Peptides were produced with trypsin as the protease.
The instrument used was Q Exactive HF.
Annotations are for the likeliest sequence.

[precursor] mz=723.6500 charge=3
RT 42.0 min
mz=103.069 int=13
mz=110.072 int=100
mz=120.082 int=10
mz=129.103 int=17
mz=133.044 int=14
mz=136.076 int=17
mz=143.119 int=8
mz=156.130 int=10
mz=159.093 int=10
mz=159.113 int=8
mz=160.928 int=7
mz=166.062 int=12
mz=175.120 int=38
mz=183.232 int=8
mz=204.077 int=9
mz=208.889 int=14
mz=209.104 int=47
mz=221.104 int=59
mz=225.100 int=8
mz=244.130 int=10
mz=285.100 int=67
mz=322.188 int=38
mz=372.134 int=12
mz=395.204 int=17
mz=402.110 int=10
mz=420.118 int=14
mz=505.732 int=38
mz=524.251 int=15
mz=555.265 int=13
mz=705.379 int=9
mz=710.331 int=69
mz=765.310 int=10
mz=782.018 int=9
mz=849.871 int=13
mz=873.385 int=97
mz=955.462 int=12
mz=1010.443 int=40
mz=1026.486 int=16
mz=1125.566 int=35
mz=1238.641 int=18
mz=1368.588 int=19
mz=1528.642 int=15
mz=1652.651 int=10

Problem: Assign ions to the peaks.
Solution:
y1 +R: 175.120
y3 +YG: 395.204
y4 +E: 524.251
y5 +W: 710.331
y6 +Y: 873.385
y7 +H: 1010.443
y7++: 505.732
y8++ +V: 555.265
y11 +GSD: 1368.588
y12 +C(+57.02): 1528.642
y14++ +GI: 849.871
b2 +M(+15.99)H: 285.100
b3 +S: 372.134
b2-CH4SO: 221.104
internal HS: 225.100
internal SVG: 244.130
internal C(+57.02)GSD: 420.118
immonium H: 110.072
immonium C(cam): 133.044
immonium Y: 136.076
immonium W: 159.093

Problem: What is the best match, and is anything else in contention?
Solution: M(+15.99)HSVGIC(+57.02)GSDVHYWEYGR (confidence 0.99)

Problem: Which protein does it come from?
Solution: Sorbitol dehydrogenase (SORD, Q00796), residues 39 to 56.

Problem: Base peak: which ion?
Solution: Identity of m/z 110.072: immonium H - the immonium ion of histidine.

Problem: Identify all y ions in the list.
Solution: y1, y3, y4, y5, y6, y7, y8, y11, y12 and y14.

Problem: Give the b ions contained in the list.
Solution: b2 and b3.